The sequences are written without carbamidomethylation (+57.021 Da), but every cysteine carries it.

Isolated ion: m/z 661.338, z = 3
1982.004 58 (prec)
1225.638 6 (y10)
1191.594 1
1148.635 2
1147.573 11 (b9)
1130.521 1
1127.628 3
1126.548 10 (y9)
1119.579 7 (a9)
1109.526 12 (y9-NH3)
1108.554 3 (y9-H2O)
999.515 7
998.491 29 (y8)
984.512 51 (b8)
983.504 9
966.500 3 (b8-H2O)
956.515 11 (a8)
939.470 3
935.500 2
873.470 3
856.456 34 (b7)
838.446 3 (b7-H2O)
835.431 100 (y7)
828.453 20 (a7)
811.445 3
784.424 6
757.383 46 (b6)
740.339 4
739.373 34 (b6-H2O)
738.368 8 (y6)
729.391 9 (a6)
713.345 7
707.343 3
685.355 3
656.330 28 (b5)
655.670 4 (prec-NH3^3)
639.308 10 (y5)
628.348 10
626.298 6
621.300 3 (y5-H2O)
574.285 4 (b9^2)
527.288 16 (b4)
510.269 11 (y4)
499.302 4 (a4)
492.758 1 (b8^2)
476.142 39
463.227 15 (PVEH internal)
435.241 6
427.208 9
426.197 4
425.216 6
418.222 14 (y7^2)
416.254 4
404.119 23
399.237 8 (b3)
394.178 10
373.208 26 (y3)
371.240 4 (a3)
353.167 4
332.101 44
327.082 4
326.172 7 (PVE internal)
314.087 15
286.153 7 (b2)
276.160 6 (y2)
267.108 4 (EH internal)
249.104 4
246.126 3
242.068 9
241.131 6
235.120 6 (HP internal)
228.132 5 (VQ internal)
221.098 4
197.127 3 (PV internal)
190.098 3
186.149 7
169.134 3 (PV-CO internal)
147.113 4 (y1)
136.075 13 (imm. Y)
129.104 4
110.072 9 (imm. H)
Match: RELQETVQYPVEHPEK, high, 99%
PTMs: none
Elemental formula: C87H136N24O29
Monoisotopic mass: 1980.9905 Da
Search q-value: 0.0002
Observed mass: 1980.992 Da
Stretches of unproven order: R1-E2

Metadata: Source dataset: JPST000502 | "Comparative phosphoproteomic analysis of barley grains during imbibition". Sample conditions: organism: Hordeum vulgare; strain: Golden Promise; material: embryo; extract: phosphopeptide enrichment (HAMMOC, titania). Enzymatic digestion was performed using trypsin. The experiment used TripleTOF 5600 as its mass spectrometer.